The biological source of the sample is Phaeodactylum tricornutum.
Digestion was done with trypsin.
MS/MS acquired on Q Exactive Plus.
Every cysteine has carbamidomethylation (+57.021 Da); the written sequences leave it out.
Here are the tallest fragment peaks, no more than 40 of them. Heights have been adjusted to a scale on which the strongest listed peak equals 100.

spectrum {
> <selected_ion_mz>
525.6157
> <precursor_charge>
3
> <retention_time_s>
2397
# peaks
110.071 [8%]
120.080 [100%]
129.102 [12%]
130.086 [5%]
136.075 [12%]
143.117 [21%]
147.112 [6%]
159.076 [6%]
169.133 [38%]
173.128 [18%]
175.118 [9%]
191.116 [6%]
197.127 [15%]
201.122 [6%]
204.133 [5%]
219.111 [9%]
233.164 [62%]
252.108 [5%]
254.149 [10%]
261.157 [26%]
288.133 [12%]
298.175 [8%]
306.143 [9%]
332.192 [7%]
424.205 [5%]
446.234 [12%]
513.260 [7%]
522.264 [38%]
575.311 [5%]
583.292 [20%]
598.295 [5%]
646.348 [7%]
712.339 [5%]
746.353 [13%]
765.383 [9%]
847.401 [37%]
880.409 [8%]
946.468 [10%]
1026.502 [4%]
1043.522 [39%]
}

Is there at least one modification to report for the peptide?
No.

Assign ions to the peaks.
120.080 = F immonium, 233.164 = a2, 1043.522 = y10, 169.133 = int PV-CO, 522.264 = y10^2, 847.401 = y8, 261.157 = b2, 583.292 = y6, 173.128 = int SI-CO, 197.127 = int PV, 746.353 = y7, 288.133 = int FAS-H2O, 446.234 = y5, 136.075 = Y immonium, 129.102 = y1-H2O, 946.468 = y9, 306.143 = int FAS, 219.111 = int FA, 110.071 = H immonium, 298.175 = int SIP, 513.260 = y10-H2O^2, 332.192 = b3, 201.122 = int SI, 191.116 = int FA-CO, 147.112 = y1, 159.076 = int AS, 712.339 = int PVTYHN, 252.108 = int HN, 130.086 = y1-NH3, 598.295 = int PVTYH, 424.205 = y8^2, 204.133 = y2, 1026.502 = y10-NH3

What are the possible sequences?
LFASIPVTYHNAGGK
Confidence: 0.99
Other candidates: n/a

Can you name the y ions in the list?
y1, y2, y5, y6, y7, y8, y9 and y10.